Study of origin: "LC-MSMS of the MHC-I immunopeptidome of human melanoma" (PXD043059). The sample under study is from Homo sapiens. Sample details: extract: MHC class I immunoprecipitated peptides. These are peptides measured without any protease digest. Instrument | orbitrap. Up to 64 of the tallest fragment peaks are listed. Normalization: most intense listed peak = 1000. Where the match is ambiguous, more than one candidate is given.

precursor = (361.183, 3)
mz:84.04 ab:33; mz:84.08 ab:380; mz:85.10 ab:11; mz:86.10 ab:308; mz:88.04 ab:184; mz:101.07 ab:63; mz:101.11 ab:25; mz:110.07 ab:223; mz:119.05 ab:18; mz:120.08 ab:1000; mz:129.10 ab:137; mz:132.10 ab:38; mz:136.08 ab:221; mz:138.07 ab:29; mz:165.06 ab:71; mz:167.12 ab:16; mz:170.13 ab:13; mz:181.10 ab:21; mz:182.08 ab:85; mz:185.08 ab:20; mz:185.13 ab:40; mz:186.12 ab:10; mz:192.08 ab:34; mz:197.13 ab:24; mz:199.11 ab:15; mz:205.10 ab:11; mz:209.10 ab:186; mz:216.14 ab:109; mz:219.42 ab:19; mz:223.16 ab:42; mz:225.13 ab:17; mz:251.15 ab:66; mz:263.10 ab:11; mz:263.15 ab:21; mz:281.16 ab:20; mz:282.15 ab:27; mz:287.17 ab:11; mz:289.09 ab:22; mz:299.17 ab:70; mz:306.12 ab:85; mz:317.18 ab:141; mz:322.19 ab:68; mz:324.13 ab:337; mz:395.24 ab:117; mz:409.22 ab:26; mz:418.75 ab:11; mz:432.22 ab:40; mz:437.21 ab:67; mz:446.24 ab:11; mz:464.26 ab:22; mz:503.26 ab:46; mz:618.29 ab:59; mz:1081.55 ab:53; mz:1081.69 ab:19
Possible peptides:
1) KSTFDAHIY (0.99)
Modifications: none | Molecular formula: C50H72N12O15 | Calculated monoisotopic mass: 1080.5240 Da | Intensity explained: 78% | Protein: Protein kinase C delta type (PRKCD, Q05655) | Position in protein: 56-64 | Measured neutral mass: 1080.527 Da
Interpreted peaks: 182.08 is y1, 432.22 is y3, 503.26 is y4, 618.29 is y5, 216.14 is b2, 317.18 is b3, 464.26 is b4, 199.11 is b2-NH3, 299.17 is b3-H2O, 446.24 is b4-H2O, 101.11 is a1, 209.10 is AH internal, 223.16 is HI-CO internal, 251.15 is HI internal, 263.10 is FD internal, 322.19 is AHI internal, 324.13 is DAH internal, 437.21 is DAHI internal, 84.08 is immonium K-NH3, 86.10 is immonium L/I, 88.04 is immonium D, 110.07 is immonium H, 120.08 is immonium F, 136.08 is immonium Y